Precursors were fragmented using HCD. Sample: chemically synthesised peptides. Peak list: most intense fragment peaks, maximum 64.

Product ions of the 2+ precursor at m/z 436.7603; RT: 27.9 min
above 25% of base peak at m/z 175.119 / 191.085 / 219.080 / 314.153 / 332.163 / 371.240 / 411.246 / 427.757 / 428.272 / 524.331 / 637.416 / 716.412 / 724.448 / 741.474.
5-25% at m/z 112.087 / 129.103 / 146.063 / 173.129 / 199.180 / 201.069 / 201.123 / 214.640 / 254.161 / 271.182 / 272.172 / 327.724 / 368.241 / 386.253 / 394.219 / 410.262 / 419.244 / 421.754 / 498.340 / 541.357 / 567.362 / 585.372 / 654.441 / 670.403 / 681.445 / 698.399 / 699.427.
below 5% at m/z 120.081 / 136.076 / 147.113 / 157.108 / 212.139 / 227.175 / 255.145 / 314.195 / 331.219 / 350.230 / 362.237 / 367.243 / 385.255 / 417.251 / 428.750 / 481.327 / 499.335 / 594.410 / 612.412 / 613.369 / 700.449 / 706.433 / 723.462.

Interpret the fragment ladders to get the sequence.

Converting the precursor at m/z 436.7603 (2+) to neutral mass gives 871.506 Da.

The y series is read from the C-terminus and starts from water plus a proton (19.018):
y1 175.119: +156.101 = R
y2 331.219: +156.100 = R
y3 428.272: +97.053 = P
y4 541.357: +113.085 = L/I
y5 654.441: +113.084 = L/I
y6 741.474: +87.033 = S
From the final y ion to the full peptide (MH+): 131.04 = M

Start at 1.007 (a proton) and follow the b series from the N-terminus:
b2 219.080: +218.073 = a gap (could be A + M(+15.99), or M + S, in either order)
b3 332.163: +113.083 = L/I
b? 698.399: +366.236 = an open gap
Interval from the last b ion to the full peptide (MH+ less H2O): 156.10 = R

It matches MSLLPRR, which is 871.506 Da by calculation. Caveat: nothing in these steps tells L from I.

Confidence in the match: 0.99
Explained peaks:
R-NH3 immonium	112.09
y1-H2O	157.11
internal SL-CO	173.13
y1	175.12
a2	191.09
internal LL-CO	199.18
b2-H2O	201.07
internal SL	201.12
b2	219.08
internal LL	227.18
internal PR	254.16
y4(2+)	271.18
b3-H2O	314.15
y2-NH3	314.20
y5(2+)	327.72
y2	331.22
b3	332.16
y6-H2O(2+)	362.24
internal LPR	367.24
y6(2+)	371.24
y3-H2O	410.26
y3-NH3	411.25
p-H2O(2+)	427.76
y3	428.27
y4-NH3	524.33
y4	541.36
y5-NH3	637.42
y5	654.44
a6	670.40
b6	698.40
y6-H2O	723.46
y6-NH3	724.45
y6	741.47